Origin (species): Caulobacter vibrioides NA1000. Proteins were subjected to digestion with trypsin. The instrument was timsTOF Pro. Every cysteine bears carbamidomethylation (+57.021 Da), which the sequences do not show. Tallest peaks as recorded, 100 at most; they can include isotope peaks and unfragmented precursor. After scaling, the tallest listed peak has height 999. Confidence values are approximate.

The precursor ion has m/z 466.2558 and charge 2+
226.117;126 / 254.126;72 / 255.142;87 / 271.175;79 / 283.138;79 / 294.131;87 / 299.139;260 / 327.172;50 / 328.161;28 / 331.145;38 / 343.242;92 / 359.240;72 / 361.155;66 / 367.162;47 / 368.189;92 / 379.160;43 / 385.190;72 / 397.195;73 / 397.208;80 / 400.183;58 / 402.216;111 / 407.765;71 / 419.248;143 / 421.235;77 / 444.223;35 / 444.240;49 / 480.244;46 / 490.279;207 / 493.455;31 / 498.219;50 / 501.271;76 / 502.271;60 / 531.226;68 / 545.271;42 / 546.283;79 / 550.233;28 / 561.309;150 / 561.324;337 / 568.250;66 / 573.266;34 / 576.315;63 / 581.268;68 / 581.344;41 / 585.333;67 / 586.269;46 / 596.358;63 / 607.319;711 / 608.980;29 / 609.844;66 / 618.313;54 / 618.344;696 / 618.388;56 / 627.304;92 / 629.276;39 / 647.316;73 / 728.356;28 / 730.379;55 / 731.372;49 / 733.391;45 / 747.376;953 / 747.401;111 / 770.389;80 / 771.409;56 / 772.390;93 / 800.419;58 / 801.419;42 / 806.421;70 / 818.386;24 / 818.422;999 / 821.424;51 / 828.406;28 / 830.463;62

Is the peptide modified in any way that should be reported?
No.

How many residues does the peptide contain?
A total of 9 residues.

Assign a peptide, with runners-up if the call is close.
  LAEGAAMLR (confidence 0.99)

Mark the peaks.
y3: 419.248
y4: 490.279
y5: 561.324
y6: 618.344
y7: 747.376
y8: 818.422
y2-17: 271.175
y3-17: 402.216
y8-18: 800.419
GAAM internal: 331.145
y8-18 iso1: 801.419

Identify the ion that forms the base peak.
At m/z 818.422: y8, corresponding to the last 8 residues (AEGAAMLR), charge 1+.

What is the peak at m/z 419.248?
m/z 419.248 is labelled y3, which refers to the last 3 residues (MLR), charge 1+.

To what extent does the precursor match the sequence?
The deviation from the calculated m/z of 466.2551 is +1.5 ppm.

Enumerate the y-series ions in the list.
y3, y4, y5, y6, y7 and y8.